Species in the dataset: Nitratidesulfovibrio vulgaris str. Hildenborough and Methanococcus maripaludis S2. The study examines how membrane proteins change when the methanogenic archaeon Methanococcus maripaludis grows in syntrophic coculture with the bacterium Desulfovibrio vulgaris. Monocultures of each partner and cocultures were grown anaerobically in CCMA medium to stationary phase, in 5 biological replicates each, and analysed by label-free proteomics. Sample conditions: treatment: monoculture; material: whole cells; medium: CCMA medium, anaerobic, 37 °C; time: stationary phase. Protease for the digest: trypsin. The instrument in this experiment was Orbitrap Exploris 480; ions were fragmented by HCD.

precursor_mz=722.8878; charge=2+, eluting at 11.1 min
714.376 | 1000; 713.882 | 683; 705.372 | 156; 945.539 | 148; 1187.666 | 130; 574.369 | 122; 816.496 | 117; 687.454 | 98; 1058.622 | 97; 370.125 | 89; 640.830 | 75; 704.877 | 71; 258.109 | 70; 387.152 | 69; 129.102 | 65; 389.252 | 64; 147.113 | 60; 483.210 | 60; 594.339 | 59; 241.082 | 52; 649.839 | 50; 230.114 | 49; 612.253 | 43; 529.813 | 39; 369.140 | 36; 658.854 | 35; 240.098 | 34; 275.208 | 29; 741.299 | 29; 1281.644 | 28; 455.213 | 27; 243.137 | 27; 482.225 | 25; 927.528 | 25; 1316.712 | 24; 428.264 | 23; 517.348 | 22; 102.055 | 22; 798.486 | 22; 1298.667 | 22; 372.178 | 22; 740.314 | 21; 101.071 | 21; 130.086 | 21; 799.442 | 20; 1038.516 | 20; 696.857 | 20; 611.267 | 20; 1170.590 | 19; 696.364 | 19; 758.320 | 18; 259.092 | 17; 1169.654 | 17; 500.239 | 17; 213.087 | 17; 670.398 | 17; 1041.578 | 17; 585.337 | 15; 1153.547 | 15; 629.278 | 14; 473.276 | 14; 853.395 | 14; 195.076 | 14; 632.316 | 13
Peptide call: QEELEELGKNKK
Reliability: 0.99
Theoretical neutral mass: 1443.7569 Da; Precursor error: +2.9 ppm; Source protein: Large ribosomal subunit protein uL1 (rpl1, Q6M0L0); Location: 82-93; Taxon: Methanococcus maripaludis; Precursor neutral mass: 1443.761 Da; Order taken from the database: none
Marked peaks:
m/z 147.113: y1
m/z 275.208: y2
m/z 389.252: y3
m/z 517.348: y4
m/z 574.369: y5
m/z 687.454: y6
m/z 816.496: y7
m/z 945.539: y8
m/z 473.276: y8(2+)
m/z 1058.622: y9
m/z 529.813: y9(2+)
m/z 1187.666: y10
m/z 594.339: y10(2+)
m/z 1316.712: y11
m/z 658.854: y11(2+)
m/z 258.109: b2
m/z 387.152: b3
m/z 500.239: b4
m/z 629.278: b5
m/z 758.320: b6
m/z 1298.667: b11
m/z 649.839: b11(2+)
m/z 129.102: y1-H2O
m/z 130.086: y1-NH3
m/z 798.486: y7-H2O
m/z 927.528: y8-H2O
m/z 1169.654: y10-H2O
m/z 585.337: y10-H2O(2+)
m/z 240.098: b2-H2O
m/z 241.082: b2-NH3
m/z 369.140: b3-H2O
m/z 370.125: b3-NH3
m/z 482.225: b4-H2O
m/z 483.210: b4-NH3
m/z 611.267: b5-H2O
m/z 612.253: b5-NH3
m/z 740.314: b6-H2O
m/z 741.299: b6-NH3
m/z 853.395: b7-H2O
m/z 1038.516: b9-H2O
m/z 1153.547: b10-NH3
m/z 1281.644: b11-NH3
m/z 640.830: b11-H2O(2+)
m/z 101.071: a1
m/z 230.114: a2
m/z 713.882: precursor-H2O(2+)
m/z 714.376: precursor-NH3(2+)
m/z 243.137: int EL
m/z 259.092: int EE
m/z 372.178: int EEL
m/z 428.264: int GKNK
m/z 102.055: E immonium